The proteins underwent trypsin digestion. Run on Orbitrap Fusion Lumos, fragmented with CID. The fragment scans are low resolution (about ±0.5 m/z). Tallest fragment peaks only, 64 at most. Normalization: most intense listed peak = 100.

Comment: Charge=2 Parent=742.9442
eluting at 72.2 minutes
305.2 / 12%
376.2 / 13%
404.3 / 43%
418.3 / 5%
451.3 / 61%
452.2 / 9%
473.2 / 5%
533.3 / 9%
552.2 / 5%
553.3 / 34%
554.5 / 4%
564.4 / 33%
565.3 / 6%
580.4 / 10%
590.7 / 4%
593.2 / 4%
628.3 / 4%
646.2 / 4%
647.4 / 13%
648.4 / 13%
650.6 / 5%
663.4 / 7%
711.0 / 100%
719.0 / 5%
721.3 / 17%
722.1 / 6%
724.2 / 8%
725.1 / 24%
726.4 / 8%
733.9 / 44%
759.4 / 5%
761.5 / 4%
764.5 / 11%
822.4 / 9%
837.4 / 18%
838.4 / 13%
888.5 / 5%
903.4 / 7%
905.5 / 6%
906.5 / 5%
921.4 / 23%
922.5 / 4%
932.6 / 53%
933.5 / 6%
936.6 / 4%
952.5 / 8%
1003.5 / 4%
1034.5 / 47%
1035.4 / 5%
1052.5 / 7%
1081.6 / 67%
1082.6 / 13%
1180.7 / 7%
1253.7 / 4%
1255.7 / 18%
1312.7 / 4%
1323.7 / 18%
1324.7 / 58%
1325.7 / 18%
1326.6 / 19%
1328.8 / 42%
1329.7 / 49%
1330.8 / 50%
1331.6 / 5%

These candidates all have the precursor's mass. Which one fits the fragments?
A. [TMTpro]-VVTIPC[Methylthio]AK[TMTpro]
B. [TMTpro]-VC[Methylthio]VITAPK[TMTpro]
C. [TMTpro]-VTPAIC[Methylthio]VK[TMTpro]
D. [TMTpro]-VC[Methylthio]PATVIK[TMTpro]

D, [TMTpro]-VC[Methylthio]PATVIK[TMTpro]. Matched b and y ions stand at 4 for A, 6 for B, 4 for C and 14 for D.

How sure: confident
Ions assigned:
  376.2 a1
  404.3 b1
  418.3 y5²⁺
  451.3 y1
  452.2 y1 13C
  553.3 b2
  564.4 y2
  565.3 y2 13C
  663.4 y3
  721.3 b4
  722.1 b4 13C
  733.9 prec-H2O²⁺
  764.5 y4
  822.4 b5
  903.4 b6-H2O
  921.4 b6
  922.5 b6 13C
  932.6 y6
  933.5 y6 13C
  1034.5 b7
  1035.4 b7 13C
  1081.6 y7
  1082.6 y7 13C